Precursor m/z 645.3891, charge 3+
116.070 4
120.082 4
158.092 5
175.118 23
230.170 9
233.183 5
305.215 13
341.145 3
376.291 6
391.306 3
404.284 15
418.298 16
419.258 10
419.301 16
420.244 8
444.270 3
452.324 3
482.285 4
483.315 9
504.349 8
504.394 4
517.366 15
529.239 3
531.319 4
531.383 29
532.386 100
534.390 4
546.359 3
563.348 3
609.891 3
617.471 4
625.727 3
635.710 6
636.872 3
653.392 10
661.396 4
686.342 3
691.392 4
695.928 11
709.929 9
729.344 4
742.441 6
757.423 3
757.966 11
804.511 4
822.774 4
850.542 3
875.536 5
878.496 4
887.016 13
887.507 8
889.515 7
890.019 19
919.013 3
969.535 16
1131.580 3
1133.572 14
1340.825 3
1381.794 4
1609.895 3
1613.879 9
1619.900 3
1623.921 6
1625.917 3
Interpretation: [TMTpro]-DLK[TMTpro]PENILLDR
Assignment confidence: 0.95
Modified residues: a TMTpro tag on the N-terminus and a TMTpro tag on K3; Theoretical neutral mass: 1933.1494 Da; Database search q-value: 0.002; Measured neutral mass: 1933.145 Da; Order not shown by the fragments: L2-K3, P4-N6, L8-D10
Fragment assignments:
175.118 → y1 +R
969.535 → y8
757.966 → y10++ +LK[TMTpro]
420.244 → b1 +[TMTpro]-D
483.315 → b3++ +LK[TMTpro]
653.392 → b6++ +PEN
709.929 → b7++ +I
158.092 → y1-NH3
305.215 → intact tag

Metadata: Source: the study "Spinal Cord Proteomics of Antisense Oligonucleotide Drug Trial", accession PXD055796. The biological source of the sample is Homo sapiens. Recorded for this sample: run type: fraction series; material: spinal cord tissue; extract: high-pH reversed-phase peptide fraction; fraction: 86. Proteins were proteolysed with trypsin. The instrument was Orbitrap Astral, and the fragmentation method was HCD.